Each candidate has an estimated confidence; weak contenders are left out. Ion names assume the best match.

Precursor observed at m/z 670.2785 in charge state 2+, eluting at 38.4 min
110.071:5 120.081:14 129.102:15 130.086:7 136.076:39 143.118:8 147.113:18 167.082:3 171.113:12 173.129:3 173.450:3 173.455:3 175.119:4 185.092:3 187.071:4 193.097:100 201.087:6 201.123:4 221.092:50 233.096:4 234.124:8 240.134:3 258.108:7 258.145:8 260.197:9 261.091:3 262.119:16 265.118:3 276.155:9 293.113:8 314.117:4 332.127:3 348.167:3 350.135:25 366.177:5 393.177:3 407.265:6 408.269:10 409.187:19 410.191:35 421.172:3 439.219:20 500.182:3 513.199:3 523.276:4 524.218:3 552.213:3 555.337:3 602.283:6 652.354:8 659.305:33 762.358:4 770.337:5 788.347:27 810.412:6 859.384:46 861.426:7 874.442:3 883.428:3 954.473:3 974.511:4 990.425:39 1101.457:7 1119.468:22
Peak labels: y1+ at 147.113 | y2+ at 276.155 | y3+ at 439.219 | y4+ at 602.283 | y5+ at 659.305 | y6+ at 788.347 | y7+ at 859.384 | y8+ at 990.425 | y9+ at 1119.468 | b2+ at 221.092 | b3+ at 350.135 | b5+ at 552.213 | y1-H2O+ at 129.102 | y1-NH3+ at 130.086 | y2-H2O+ at 258.145 | y6-H2O+ at 770.337 | y9-H2O+ at 1101.457 | b3-H2O+ at 332.127 | a2+ at 193.097 | a5+ at 524.218 | internal-EG at 187.071 | internal-AE at 201.087 | internal-EM-CO at 233.096 | internal-AEG at 258.108 | internal-EM at 261.091 | internal-YE-CO at 265.118 | internal-YE at 293.113 | internal-AEGY at 421.172 | internal-EGYY at 513.199 | Y immonium at 136.076
Peptide call: GYEMAEGYYEK 0.99
Monoisotopic mass: 1338.5438 Da; Precursor mass error: -1.0 ppm; Explained intensity: 70%; Cleavages seen: 9 of 10; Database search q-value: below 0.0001; From protein: 1-deoxy-D-xylulose-5-phosphate synthase (dxs, A0AA86AJA6); Protein's organism: Sulfurospirillum multivorans; Measured neutral mass: 1338.542 Da
Probable co-eluting peptide: EVHIVLMDNNR (2+), giving y1+ at 175.119 | b3+ at 366.177 | y6+ at 762.358 | y7+ at 861.426 | y8+ at 974.511

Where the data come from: Organisms in this study: Sulfurospirillum multivorans and Sulfurospirillum cavolei NBRC 109482. Experimental condition: material: cells; extract: crude extract, short SDS gel cleanup. Cleavage enzyme: trypsin. Acquisition: HCD on Orbitrap Fusion.